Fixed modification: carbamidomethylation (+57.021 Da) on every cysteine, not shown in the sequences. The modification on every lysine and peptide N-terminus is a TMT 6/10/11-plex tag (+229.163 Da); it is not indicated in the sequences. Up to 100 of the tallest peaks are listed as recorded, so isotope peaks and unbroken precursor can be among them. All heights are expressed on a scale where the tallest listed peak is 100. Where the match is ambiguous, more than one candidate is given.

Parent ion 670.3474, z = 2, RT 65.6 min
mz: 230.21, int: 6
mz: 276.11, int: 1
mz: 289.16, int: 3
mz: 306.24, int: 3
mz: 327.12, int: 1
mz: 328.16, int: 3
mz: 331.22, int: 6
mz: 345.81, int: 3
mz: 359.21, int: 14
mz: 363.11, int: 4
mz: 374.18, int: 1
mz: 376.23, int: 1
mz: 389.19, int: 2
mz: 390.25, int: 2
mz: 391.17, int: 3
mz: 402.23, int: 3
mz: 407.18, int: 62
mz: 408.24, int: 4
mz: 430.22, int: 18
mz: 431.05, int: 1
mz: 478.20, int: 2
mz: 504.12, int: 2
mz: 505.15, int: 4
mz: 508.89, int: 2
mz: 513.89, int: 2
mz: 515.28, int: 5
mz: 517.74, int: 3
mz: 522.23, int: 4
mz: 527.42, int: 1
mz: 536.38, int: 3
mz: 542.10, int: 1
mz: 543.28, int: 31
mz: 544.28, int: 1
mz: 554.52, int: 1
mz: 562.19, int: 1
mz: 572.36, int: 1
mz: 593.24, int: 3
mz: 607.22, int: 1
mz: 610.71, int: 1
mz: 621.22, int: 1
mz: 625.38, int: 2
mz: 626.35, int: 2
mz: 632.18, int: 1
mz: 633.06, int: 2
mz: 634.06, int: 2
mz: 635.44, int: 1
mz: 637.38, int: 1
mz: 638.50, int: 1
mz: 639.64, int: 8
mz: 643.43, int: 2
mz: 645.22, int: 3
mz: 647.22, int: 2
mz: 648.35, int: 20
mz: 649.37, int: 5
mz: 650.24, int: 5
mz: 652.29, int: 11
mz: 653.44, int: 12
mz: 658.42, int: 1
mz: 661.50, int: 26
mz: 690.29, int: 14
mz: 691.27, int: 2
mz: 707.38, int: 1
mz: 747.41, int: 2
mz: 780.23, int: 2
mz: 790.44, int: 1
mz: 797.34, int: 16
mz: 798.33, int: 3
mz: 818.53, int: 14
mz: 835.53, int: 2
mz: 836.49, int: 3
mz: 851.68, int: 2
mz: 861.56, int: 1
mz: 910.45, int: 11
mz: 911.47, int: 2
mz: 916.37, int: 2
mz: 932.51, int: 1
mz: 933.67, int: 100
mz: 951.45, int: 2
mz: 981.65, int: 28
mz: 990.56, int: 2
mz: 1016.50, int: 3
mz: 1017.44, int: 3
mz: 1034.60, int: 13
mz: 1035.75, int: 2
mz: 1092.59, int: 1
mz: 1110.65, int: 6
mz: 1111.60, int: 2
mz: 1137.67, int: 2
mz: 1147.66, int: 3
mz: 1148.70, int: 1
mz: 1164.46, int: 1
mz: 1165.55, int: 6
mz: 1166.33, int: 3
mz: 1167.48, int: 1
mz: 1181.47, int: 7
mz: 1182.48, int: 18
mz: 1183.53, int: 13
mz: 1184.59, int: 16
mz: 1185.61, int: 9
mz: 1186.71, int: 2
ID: EAIFQDTMR
P(correct): 0.99
Lower-ranked matches: n/a
Formula: C55[13C]4H95N14[15N]O18S; Calculated mass: 1338.6805 Da; Precursor error: -0.2 ppm; Cleavages seen: 8 of 8; Protein match: Pulmonary surfactant-associated protein B (SFTPB, P07988); Location: 85-93; Protein's organism: Homo sapiens; Observed mass: 1338.680 Da
Ion assignments: 289.16 is y2-NH3 | 306.24 is y2 | 331.22 is a1 | 359.21 is b1 | 389.19 is y3-H2O | 402.23 is a2 | 407.18 is y3 | 408.24 is y3 iso1 | 430.22 is b2 | 431.05 is b2 iso1 | 504.12 is y4-H2O | 505.15 is y4-NH3 | 515.28 is a3 | 522.23 is y4 | 543.28 is b3 | 544.28 is b3 iso1 | 661.50 is prec-H2O++ | 690.29 is b4 | 691.27 is b4 iso1 | 797.34 is y6 | 798.33 is y6 iso1 | 818.53 is b5 | 910.45 is y7 | 911.47 is y7 iso1 | 933.67 is b6 | 981.65 is y8 | 1016.50 is b7-H2O | 1034.60 is b7 | 1035.75 is b7 iso1 | 1147.66 is b8-H2O | 1148.70 is b8-H2O iso1 | 1165.55 is b8

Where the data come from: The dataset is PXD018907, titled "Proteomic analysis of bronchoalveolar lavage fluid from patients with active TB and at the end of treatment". This one is from Homo sapiens. Exploratory study of the host proteome in bronchoalveolar lavage fluid supernatant from tuberculosis patients, comparing active pretreatment TB cases with clinically cured patients at the end of standard 6-month therapy (one of whom later relapsed). All ten patient samples were multiplexed in a single TMT 10-plex set and fractionated into 10 fractions before LC-MS. The digesting enzyme was trypsin. How were the spectra acquired? On Orbitrap Fusion Lumos, using CID. Fragment masses are of low resolution, good to about 0.5 m/z.